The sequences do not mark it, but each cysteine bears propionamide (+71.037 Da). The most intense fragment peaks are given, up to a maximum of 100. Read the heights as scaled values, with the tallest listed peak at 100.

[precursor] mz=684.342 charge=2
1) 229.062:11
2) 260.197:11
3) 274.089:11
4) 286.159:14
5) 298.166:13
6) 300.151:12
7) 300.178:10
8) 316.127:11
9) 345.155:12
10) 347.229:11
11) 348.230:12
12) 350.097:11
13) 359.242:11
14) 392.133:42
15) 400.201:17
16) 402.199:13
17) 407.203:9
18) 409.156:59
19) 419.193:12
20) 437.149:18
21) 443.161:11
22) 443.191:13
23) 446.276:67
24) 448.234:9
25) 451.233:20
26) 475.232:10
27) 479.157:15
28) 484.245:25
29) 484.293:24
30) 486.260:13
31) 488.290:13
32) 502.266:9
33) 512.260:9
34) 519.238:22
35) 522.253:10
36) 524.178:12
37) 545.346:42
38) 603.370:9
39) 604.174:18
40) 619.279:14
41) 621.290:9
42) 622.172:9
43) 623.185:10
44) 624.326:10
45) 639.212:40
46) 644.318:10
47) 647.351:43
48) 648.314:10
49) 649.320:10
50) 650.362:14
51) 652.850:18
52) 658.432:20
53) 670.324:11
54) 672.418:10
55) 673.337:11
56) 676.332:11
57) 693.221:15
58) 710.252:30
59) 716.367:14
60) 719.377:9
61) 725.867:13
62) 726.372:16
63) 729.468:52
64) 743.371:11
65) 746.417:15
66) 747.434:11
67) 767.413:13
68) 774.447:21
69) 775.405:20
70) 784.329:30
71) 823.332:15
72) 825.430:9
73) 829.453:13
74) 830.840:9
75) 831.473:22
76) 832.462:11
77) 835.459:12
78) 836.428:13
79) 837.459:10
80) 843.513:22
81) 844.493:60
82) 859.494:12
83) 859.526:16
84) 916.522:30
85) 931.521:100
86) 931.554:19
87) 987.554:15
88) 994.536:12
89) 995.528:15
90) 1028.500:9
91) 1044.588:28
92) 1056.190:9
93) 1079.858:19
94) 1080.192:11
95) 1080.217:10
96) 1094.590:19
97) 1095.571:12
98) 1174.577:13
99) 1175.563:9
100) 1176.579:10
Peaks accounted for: y2 260.197; b2 274.089; a3 409.156; b3 437.149; y3 446.276; b4 524.178; y4 545.346; b5 639.212; y5 658.432; b6-NH3 693.221; b6 710.252; y6 729.468; b7 823.332; y7 844.493; y8 931.521; y9 1094.590
Possible peptides:
  (fo)-MNYSDAIVWLK (confidence 90%)
Theoretical neutral mass: 1366.6591 Da; Share of listed intensity explained: 32%; Bonds covered: 8 of 10; Protein match: Asparagine--tRNA ligase, cytoplasmic (NARS1, O43776); Position in protein: 391-401; Taxon: Homo sapiens; Precursor neutral mass: 1366.669 Da

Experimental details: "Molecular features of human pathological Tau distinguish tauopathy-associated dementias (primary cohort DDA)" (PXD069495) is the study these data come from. Species: Homo sapiens. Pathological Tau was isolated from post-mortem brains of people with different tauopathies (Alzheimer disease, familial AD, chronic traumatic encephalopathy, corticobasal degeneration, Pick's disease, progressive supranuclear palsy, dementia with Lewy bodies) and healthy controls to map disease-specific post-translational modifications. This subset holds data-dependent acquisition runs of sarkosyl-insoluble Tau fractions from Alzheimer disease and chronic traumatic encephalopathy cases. Sample details: material: cerebral cortex; clinical group: chronic traumatic encephalopathy; extract: sarkosyl-insoluble fraction. Proteolysis: trypsin. Analysis was carried out on timsTOF Pro.